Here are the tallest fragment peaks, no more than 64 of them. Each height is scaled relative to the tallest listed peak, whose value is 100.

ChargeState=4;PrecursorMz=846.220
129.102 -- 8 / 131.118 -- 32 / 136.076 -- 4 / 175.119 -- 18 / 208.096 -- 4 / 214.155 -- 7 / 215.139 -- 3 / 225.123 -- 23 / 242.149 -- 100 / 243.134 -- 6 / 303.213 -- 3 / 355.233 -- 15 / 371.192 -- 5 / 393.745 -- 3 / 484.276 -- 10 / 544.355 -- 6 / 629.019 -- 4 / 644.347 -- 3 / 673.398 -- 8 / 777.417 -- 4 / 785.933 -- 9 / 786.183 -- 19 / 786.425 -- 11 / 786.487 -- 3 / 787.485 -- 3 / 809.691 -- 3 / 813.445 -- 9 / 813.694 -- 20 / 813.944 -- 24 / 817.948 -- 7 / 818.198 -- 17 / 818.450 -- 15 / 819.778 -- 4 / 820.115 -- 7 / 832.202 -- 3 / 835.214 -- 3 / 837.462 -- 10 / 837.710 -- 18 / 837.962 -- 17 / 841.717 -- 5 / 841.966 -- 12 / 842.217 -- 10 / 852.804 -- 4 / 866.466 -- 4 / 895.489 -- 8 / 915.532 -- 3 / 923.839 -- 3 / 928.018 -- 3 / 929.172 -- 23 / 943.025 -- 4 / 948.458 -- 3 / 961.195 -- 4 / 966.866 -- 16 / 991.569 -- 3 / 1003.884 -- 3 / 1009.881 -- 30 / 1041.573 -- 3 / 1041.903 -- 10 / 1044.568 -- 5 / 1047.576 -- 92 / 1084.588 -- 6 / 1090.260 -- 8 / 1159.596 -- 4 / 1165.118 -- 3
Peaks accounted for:
  175.119 y1 +R
  303.213 y2 +K
  544.355 y4 +QL
  673.398 y5 +E
  786.487 y6 +I
  393.745 y6^2
  915.532 y7 +E
  1044.568 y8 +E
  1159.596 y9 +D
  644.347 y10^2 +K
  943.025 y15^2
  629.019 y15^3
  1165.118 y19^2
  819.778 y20^3 +K
  852.804 y21^3 +V
  895.489 y22^3 +Q
  929.172 y23^3 +T
  966.866 y24^3 +L
  1009.881 y25^3 +E
  1047.576 y26^3 +L
  785.933 y26^4
  1090.260 y27^3 +Q
  817.948 y27^4
  242.149 b2 +IQ
  355.233 b3 +L
  484.276 b4 +E
  225.123 b2-17
  818.450 b14-18^2
  214.155 a2
  841.717 p-18^4
  841.966 p-17^4
  215.139 int. LT
  243.134 int. LE
  371.192 int. QLE
  786.183 y26^4 13C
  818.198 y27^4 13C
  820.115 y20^3 13C
  842.217 p-17^4 13C
First choice: IQLELTQVKSEIDRKIAEKDEEIEQLKR 0.99
Elemental formula: C146H253N41O50 | Calculated mass: 3380.8515 Da | Share of listed intensity explained: 71% | Bonds covered: 19 of 27 | From protein: Myosin-3 (MYH3, P11055) | Observed mass: 3380.851 Da | Residues the ladder does not order: S10-D13, R14-E18, Q25-L26

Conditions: Taxonomy: Homo sapiens. Digestion enzyme: trypsin. Ions fragmented via HCD.